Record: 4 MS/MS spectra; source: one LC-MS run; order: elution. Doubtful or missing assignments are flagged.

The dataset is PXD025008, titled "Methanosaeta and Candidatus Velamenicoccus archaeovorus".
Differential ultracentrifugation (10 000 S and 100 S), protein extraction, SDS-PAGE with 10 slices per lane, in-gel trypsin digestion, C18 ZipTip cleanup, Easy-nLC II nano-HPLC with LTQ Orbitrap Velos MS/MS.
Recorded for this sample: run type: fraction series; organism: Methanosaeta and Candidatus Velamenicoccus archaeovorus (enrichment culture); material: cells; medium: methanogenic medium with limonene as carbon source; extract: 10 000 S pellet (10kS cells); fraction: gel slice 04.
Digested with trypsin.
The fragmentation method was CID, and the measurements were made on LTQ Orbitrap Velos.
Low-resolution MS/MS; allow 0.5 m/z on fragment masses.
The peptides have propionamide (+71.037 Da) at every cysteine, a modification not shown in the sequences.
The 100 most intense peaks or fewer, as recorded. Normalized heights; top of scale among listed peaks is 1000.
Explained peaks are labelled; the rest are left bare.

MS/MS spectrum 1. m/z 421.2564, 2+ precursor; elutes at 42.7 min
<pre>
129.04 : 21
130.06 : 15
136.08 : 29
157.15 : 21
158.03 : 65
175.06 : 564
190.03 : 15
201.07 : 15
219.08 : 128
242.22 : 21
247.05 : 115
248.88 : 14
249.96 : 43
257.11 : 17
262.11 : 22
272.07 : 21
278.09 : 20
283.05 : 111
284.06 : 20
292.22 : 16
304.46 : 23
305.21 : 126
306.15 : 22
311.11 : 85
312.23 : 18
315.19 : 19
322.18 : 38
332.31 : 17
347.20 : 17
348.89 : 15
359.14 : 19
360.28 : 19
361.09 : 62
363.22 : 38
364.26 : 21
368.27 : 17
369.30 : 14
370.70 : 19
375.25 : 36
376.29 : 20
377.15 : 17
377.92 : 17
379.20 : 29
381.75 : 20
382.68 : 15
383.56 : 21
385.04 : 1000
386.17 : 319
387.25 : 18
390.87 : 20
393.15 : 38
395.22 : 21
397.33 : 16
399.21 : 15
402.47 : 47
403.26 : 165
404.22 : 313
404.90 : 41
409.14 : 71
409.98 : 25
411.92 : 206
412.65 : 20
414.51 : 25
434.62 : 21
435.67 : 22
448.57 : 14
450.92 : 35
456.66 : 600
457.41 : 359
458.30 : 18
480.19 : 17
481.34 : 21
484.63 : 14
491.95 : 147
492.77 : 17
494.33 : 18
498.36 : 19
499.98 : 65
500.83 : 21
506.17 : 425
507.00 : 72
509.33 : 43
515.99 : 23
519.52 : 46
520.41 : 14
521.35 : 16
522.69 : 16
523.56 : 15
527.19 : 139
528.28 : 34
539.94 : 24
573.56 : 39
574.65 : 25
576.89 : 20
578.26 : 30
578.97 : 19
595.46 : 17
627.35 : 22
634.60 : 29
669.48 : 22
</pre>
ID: none found
Observed mass: 840.498 Da

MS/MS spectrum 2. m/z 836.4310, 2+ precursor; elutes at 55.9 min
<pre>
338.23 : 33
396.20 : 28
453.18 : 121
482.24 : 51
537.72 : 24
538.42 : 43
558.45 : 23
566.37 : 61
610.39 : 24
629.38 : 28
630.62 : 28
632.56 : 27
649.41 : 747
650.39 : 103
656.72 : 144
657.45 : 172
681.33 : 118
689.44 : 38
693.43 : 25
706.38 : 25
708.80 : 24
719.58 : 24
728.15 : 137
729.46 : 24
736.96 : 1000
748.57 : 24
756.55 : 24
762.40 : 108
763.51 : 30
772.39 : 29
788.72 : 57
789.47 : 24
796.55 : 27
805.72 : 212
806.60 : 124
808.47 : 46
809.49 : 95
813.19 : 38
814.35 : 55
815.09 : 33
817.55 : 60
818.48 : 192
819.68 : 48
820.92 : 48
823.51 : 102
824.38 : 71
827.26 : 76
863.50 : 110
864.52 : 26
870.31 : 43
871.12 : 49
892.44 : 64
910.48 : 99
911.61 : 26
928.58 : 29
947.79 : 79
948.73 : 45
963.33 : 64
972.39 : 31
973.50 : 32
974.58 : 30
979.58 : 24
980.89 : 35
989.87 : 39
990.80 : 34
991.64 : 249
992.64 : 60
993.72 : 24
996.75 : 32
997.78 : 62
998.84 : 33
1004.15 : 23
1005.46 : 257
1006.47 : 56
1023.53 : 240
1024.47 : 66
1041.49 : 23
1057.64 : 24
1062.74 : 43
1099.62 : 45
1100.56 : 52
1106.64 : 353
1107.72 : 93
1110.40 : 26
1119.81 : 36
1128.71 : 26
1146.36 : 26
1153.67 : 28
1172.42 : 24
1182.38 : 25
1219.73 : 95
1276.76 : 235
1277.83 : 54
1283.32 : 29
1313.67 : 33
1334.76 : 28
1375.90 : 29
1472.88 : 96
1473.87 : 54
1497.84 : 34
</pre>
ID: unknown
Observed mass: 1670.847 Da

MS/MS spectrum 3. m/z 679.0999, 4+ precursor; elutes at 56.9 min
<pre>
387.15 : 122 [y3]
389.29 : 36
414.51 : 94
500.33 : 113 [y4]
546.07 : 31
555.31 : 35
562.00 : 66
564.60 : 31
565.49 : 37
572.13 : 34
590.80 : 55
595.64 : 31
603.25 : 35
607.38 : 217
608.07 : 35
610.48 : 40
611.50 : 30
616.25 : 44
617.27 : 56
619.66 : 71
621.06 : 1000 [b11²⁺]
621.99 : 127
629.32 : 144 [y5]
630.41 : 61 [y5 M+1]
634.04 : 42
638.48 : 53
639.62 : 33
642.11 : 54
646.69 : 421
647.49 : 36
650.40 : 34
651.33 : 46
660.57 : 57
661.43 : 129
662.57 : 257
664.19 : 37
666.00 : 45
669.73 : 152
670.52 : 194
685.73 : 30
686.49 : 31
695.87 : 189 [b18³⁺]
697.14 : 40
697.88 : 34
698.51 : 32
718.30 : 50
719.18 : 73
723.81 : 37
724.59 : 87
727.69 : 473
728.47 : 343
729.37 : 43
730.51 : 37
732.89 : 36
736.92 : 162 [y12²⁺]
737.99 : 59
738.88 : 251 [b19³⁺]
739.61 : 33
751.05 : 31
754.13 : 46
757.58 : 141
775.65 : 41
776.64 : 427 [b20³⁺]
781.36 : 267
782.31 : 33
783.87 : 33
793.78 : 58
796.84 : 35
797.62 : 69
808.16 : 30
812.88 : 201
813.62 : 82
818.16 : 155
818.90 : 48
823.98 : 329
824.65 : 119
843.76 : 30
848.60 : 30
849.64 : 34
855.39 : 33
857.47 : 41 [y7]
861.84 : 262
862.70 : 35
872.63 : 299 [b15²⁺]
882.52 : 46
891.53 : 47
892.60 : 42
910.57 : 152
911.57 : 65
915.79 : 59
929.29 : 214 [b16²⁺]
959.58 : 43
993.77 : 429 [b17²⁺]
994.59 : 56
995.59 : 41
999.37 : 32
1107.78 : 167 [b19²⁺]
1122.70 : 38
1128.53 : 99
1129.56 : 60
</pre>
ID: RYPLQTGGLRVEEDELEVELPDR
How sure: probable
Intensity explained: 34% | Bonds covered: 7 of 22 | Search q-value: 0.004 | Observed mass: 2712.370 Da

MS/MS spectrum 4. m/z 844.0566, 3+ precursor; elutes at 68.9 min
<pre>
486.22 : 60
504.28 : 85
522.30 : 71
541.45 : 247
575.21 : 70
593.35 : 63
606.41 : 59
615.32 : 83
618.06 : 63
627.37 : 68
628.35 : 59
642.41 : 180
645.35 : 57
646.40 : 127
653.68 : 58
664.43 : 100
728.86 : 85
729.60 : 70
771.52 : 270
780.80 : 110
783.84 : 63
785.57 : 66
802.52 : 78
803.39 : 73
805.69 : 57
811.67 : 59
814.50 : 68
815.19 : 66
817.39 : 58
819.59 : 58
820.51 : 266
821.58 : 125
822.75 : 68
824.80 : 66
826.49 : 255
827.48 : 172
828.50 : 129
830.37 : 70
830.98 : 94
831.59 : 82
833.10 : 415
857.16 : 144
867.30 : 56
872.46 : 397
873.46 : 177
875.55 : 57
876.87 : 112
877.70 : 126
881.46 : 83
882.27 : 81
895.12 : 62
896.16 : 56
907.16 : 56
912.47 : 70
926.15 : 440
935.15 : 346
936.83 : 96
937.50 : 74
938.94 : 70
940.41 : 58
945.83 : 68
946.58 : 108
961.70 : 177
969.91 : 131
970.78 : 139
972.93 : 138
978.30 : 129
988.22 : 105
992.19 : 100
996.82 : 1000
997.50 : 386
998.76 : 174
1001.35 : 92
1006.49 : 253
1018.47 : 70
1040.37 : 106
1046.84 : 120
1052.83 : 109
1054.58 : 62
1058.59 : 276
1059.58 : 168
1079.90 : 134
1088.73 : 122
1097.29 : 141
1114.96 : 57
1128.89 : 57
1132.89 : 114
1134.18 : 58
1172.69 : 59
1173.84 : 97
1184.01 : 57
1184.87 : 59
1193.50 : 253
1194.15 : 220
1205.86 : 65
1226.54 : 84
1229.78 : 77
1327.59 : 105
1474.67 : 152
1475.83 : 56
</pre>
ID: no peptide assigned
Observed mass: 2529.148 Da